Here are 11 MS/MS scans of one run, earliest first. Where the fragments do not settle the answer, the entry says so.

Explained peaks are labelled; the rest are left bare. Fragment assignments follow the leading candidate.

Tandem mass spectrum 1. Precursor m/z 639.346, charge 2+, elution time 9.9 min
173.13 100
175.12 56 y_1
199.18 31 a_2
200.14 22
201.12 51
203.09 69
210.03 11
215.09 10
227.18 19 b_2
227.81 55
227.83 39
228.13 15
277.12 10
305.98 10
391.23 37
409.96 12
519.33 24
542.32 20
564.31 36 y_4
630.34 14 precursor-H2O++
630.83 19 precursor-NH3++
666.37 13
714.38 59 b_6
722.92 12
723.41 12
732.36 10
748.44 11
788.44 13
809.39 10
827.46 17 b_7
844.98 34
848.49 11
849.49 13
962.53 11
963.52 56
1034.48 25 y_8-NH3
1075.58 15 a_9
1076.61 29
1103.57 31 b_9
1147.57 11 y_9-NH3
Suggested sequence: ILSREDIFER (confidence 90%)
Chemical formula: C56H92N16O18
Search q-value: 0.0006

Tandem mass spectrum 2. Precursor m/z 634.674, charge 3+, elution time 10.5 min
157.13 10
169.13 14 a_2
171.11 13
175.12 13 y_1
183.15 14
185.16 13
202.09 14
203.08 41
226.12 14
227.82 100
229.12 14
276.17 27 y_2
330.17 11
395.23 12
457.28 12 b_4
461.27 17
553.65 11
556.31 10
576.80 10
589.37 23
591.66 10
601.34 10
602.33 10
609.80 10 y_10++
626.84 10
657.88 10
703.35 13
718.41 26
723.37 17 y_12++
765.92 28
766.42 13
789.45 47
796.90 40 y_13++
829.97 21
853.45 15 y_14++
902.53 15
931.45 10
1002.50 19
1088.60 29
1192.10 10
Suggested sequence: VPLFVQQEESVRVDTR (confidence 90%)
Chemical formula: C83H136N24O27
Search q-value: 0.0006

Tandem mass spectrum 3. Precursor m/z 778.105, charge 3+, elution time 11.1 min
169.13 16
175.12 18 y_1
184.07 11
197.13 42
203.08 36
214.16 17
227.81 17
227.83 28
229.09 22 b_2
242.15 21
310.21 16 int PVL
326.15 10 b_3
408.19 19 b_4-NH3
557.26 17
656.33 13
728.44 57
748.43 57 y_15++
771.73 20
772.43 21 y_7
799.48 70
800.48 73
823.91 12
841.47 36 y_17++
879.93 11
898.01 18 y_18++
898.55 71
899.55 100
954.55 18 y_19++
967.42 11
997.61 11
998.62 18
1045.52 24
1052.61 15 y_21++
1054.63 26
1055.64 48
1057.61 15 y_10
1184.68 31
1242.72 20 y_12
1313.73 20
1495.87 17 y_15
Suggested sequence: NNPVLIGEPGVGKTAIVEGLAQR (confidence 90%)
Chemical formula: C102H174N30O32
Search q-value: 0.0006
Probable co-eluting peptide: AAVEEGVVAGGGVALVR, 2+, precursor 777.44. Ions: b_3 (242.15) | b_6 (557.26) | b_7 (656.33) | y_8 (728.44) | y_9 (799.48) | y_10 (898.55) | y_11 (997.61) | y_12 (1054.63)

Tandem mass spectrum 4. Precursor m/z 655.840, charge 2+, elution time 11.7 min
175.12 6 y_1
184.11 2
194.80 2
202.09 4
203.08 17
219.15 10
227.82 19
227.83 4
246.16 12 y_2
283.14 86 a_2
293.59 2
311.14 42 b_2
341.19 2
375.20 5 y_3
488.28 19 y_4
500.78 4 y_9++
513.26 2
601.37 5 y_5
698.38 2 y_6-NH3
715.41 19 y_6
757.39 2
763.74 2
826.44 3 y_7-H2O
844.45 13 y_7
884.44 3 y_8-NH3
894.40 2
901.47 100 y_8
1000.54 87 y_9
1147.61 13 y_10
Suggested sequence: YFVGENILEAR (confidence 99%)
Chemical formula: C60H91N15O18
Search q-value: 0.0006

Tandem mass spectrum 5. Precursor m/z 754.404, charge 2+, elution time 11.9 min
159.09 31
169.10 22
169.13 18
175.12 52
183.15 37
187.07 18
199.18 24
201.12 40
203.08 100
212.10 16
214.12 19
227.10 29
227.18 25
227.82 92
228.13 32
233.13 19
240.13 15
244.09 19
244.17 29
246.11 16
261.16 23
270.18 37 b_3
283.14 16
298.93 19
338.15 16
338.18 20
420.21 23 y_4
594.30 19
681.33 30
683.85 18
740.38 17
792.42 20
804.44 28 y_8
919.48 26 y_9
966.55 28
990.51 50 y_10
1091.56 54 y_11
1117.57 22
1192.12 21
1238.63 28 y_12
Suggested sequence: GVLFTADSLAIESGK (confidence 90%)
Chemical formula: C67H110N16O23
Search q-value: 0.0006

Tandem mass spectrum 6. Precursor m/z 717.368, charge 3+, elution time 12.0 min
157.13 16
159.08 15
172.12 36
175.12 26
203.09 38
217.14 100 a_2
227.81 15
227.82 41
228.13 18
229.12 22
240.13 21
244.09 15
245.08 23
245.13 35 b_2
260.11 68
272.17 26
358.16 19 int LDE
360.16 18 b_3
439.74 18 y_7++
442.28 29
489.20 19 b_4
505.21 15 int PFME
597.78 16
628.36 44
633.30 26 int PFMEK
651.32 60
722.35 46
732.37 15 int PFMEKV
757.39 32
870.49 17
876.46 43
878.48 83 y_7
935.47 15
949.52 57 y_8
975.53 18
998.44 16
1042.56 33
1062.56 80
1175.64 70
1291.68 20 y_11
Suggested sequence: MLDEIGTVENVAPFMEKVK (confidence 90%)
Chemical formula: C95H156N22O30S2
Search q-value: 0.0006

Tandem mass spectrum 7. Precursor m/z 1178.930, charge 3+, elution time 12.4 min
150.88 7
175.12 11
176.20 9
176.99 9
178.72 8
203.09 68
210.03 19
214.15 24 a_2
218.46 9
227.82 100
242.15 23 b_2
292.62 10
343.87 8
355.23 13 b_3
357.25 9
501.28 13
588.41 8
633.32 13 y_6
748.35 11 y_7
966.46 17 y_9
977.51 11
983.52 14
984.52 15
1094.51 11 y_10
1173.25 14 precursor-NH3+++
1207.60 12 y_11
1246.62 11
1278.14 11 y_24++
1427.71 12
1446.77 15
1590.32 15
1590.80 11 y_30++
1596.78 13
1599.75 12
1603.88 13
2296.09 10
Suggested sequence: QIIVNNGQIDTVSGAEQKADFVLQFADSDQGVK (confidence 90%)
Chemical formula: C153H244N42O54
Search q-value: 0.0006

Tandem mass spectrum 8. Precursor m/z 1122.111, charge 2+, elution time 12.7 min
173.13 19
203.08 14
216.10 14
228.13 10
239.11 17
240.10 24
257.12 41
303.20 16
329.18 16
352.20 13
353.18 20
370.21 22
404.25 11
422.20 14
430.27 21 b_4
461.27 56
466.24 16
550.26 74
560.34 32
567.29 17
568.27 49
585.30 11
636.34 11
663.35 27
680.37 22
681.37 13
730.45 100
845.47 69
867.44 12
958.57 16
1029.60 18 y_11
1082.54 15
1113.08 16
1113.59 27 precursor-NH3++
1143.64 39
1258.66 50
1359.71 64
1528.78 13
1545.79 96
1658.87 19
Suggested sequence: TKVTENEIAEVVSAATGIPVSK (confidence 60%); QIQNLEQELGILLFERGSR (confidence 5%); something unlisted (confidence 35%)
Probable co-eluting peptide: QQLNTIWTDNAIDGLVGTGVK, 2+, precursor 1122.09. Ions: b_2 (257.12) | y_3 (303.20) | b_3 (370.21) | y_4 (404.25) | y_5 (461.27) | y_6 (560.34) | b_5 (585.30) | y_8 (730.45) | y_9 (845.47) | y_12 (1143.64) | y_13 (1258.66) | y_14 (1359.71) | y_15 (1545.79) | y_16 (1658.87)

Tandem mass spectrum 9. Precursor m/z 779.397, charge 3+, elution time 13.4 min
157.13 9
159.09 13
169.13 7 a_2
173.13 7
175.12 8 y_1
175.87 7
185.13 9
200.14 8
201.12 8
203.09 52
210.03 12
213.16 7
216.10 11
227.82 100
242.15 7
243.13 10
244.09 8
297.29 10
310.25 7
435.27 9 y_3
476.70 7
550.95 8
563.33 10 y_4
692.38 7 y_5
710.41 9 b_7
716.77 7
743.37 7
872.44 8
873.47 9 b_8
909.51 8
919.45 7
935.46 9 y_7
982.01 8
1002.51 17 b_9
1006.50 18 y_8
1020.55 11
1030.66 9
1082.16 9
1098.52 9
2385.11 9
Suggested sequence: VPGITELYELSQADQEQFLR (confidence 90%)
Chemical formula: C104H162N26O35
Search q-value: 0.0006

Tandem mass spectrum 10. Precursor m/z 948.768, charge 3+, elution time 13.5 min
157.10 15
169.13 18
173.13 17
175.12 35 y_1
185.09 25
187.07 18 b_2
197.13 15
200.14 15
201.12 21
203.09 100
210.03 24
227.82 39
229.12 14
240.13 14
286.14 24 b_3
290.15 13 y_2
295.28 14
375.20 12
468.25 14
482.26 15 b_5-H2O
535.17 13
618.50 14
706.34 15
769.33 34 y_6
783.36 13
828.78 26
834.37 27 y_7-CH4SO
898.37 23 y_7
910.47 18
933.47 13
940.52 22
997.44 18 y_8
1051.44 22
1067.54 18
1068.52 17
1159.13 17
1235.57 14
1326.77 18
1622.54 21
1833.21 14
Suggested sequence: EGVITVEEGSGFEDALDVVEGM[+15.9949]QFDR (confidence 90%)
Chemical formula: C121H186N30O47S
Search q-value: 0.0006

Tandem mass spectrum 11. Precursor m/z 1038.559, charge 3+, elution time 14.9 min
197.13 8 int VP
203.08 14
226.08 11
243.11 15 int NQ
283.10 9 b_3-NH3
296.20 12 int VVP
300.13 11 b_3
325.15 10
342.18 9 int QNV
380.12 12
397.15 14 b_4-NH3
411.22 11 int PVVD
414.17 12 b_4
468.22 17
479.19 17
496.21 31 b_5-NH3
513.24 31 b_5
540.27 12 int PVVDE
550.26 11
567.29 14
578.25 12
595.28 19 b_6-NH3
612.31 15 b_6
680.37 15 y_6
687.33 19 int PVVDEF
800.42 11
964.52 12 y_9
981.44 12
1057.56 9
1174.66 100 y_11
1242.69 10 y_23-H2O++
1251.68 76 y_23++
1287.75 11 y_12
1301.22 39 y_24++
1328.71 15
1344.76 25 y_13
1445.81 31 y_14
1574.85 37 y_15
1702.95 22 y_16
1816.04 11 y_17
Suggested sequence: GNQNVVPVVDEFLKETGLPLNAVFSTLGR (confidence 90%)
Chemical formula: C140H225N37O43
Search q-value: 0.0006

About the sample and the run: Enzymatic digestion was performed using trypsin. Data were collected on Orbitrap Exploris 240.